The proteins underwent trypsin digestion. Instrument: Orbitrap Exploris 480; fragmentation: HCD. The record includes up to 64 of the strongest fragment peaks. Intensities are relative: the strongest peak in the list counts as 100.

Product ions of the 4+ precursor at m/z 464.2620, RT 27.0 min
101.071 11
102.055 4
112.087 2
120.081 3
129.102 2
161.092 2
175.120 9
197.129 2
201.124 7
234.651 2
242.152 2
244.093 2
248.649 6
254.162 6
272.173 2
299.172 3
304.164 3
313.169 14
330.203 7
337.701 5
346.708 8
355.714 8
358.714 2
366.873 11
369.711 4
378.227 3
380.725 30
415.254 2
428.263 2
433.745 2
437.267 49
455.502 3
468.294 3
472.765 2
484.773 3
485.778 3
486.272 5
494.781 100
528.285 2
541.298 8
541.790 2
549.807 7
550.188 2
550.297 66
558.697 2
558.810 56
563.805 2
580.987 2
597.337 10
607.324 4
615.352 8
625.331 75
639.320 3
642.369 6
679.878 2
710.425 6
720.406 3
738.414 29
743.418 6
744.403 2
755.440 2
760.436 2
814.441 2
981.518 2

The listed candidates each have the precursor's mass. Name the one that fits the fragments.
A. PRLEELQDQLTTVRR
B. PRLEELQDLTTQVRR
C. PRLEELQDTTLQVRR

Answer: B

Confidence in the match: 0.99
Assigned peaks: 175.120: y1; 330.203: y5++; 760.436: y6; 380.725: y6++; 437.267: y7++; 494.781: y8++; 558.810: y9++; 615.352: y10++; 679.878: y11++; 744.403: y12++; 254.162: b2; 248.649: b4++; 625.331: b5; 313.169: b5++; 738.414: b6; 369.711: b6++; 433.745: b7++; 981.518: b8; 642.369: y5-NH3; 743.418: y6-NH3; 428.263: y7-H2O++; 485.778: y8-H2O++; 486.272: y8-NH3++; 549.807: y9-H2O++; 550.297: y9-NH3++; 607.324: b5-H2O; 304.164: b5-H2O++; 720.406: b6-H2O; 597.337: a5; 710.425: a6; 242.152: int(LQ); 244.093: int(QD); 101.071: imm Q; 102.055: imm E; 112.087: imm R-NH3